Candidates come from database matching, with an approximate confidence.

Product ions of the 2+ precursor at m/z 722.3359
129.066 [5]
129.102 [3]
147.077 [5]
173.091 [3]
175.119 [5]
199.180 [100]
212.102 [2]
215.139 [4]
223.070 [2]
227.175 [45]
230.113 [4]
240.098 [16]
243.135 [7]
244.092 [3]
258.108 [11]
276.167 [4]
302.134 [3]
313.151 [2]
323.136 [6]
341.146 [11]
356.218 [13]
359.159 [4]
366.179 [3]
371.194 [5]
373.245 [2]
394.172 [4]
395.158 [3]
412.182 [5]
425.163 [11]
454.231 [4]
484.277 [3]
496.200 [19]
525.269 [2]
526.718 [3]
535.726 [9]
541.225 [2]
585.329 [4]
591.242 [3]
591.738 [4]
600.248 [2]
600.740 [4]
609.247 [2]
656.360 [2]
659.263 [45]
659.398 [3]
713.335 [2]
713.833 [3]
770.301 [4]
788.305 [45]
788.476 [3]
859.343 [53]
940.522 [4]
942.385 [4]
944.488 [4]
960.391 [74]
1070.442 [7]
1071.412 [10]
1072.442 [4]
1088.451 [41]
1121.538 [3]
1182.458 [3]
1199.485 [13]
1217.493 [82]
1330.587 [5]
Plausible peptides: {"LIEQTAEYAC(+45.99)TR": "99%"}
Modified residues: methylthio (MMTS) blocking on C10 | Formula: C60H98N16O21S2 | Theoretical neutral mass: 1442.6534 Da | Matched intensity: 88% | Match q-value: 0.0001 | Protein's organism: Rattus norvegicus
Annotation: 173.091 = int TA; 175.119 = y1+; 199.180 = a2+; 212.102 = int QT-H2O; 215.139 = int IE-CO; 227.175 = b2+; 230.113 = int QT; 240.098 = int EQ-H2O; 243.135 = int IE; 258.108 = int EQ; 276.167 = y2+; 302.134 = int TAE; 341.146 = int EQT-H2O; 356.218 = b3+; 359.159 = int EQT; 371.194 = int IEQ; 425.163 = y3+; 484.277 = b4+; 496.200 = y4+; 535.726 = y9-H2O++; 585.329 = b5+; 600.248 = y10-H2O++; 600.740 = y10-NH3++; 609.247 = y10++; 656.360 = b6+; 659.263 = y5+; 713.335 = p-H2O++; 713.833 = p-H2O++ isotope; 770.301 = y6-H2O+; 788.305 = y6+; 859.343 = y7+; 942.385 = y8-H2O+; 960.391 = y8+; 1070.442 = y9-H2O+; 1088.451 = y9+; 1199.485 = y10-H2O+; 1217.493 = y10+; 1330.587 = y11+

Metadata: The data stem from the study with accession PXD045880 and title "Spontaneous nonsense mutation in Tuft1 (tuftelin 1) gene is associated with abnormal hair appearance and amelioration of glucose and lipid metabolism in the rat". The sample was sourced from Rattus norvegicus. Sample conditions: strain: BXH6 recombinant inbred; material: liver; genotype: wild type. The digestion used trypsin. The instrument in this experiment was Orbitrap Exploris 480; ions were fragmented by HCD.